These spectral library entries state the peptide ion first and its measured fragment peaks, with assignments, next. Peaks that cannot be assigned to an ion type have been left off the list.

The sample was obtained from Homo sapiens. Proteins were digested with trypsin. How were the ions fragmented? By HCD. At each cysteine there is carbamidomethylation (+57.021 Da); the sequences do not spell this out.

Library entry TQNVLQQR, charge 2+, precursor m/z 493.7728
101.071	8 [immonium Q]
112.087	3 [immonium R-NH3]
158.092	3 [y1-NH3+]
175.119	20 [y1+]
186.123	5 [int. NV-CO]
202.119	4 [a2+]
212.102	5 [b2-H2O+]
213.087	4 [b2-NH3+]
213.158	1 [int. VL]
214.118	3 [int. NV]
230.113	47 [b2+]
242.149	1 [int. LQ]
243.107	2 [int. QN]
257.124	3 [int. QQ]
286.151	5 [y2-NH3+]
303.177	9 [y2+]
326.145	3 [b3-H2O+]
327.129	3 [b3-NH3+]
344.155	10 [b3+]
413.224	1 [y3-H2O+]
414.211	4 [y3-NH3+]
431.236	20 [y3+]
443.225	5 [b4+]
527.296	4 [y4-NH3+]
544.320	51 [y4+]
643.387	23 [y5+]
740.406	12 [y6-NH3+]
757.430	100 [y6+]
868.466	8 [y7-NH3+]
Confidence: near certain

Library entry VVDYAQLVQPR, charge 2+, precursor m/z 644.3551
101.071	16 [immonium Q]
136.075	45 [immonium Y]
171.149	100 [a2+]
175.119	23 [y1+]
199.144	35 [b2+]
200.103	5 [int. AQ]
200.138	6 [int. VQ-CO]
207.112	4 [int. YA-CO]
215.102	5 [int. VD]
226.119	3 [int. QP]
228.134	7 [int. VQ]
235.105	6 [int. YA]
242.149	5 [int. QL]
251.102	16 [int. DY-CO]
255.145	8 [y2-NH3+]
272.171	44 [y2+]
279.097	12 [int. DY]
313.187	4 [int. AQL]
314.170	45 [b3+]
341.219	3 [int. QLV]
350.133	13 [int. DYA]
363.164	4 [int. YAQ]
378.163	7 [int. VDY]
382.217	4 [y3-H2O+]
383.203	3 [y3-NH3+]
400.226	27 [y3+]
477.233	4 [b4+]
478.193	4 [int. DYAQ]
499.298	36 [y4+]
548.271	4 [b5+]
612.381	38 [y5+]
676.327	3 [b6+]
723.419	7 [y6-NH3+]
740.440	53 [y6+]
789.409	3 [b7+]
794.445	3 [y7-NH3+]
811.476	53 [y7+]
974.539	33 [y8+]
1072.542	5 [y9-NH3+]
1089.566	90 [y9+]
1188.631	5 [y10+]
Confidence: near certain